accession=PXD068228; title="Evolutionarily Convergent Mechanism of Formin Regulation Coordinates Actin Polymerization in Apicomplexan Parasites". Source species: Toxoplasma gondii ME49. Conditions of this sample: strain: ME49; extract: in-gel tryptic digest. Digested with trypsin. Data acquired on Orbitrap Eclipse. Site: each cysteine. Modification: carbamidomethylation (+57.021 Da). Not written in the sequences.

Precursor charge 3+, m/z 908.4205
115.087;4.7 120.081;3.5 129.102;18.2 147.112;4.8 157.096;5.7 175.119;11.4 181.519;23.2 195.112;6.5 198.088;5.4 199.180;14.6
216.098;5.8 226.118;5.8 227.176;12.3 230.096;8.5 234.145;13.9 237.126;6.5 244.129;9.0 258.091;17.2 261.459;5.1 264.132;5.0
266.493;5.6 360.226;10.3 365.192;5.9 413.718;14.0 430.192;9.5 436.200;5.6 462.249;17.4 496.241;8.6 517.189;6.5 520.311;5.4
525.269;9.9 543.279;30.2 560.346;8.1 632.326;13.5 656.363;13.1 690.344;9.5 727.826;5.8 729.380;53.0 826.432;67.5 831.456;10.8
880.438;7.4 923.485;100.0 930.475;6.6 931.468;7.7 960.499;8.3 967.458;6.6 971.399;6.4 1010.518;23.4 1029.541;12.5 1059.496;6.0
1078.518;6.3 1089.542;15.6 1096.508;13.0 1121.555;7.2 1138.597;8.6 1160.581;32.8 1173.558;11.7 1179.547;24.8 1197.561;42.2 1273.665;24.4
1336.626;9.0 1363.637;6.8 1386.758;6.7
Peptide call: LLENLCHSETPCMQSPPPPVSDSK
Confidence in the match: 99%
Also possible: none found
Mods: only the fixed ones; Monoisotopic mass: 2722.2401 Da; Source protein: Signal recognition particle subunit SRP68 (TGME49_258070, S8F3W3); Observed mass: 2722.240 Da; Residues the ladder does not order: E3-H7, S8-E9, P11-C12, M13-Q14, P19-V20, S21-D22
Marked peaks:
y(1)	147.112
y(2)	234.145
y(4)	436.200
y(6)	632.326
y(7)	729.380
y(7)²⁺	365.192
y(8)	826.432
y(8)²⁺	413.718
y(9)	923.485
y(9)²⁺	462.249
y(10)	1010.518
b(2)	227.176
b(7)	880.438
b(9)	1096.508
b(10)	1197.561
b(12)²⁺	727.826
y(1)-H2O	129.102
y(11)-NH3	1121.555
b(10)-H2O	1179.547
a(2)	199.180
int PP	195.112
int QS-H2O	198.088
int QS	216.098
int PC-CO	230.096
int PC	258.091
int PPVSD	496.241
int PCMQ	517.189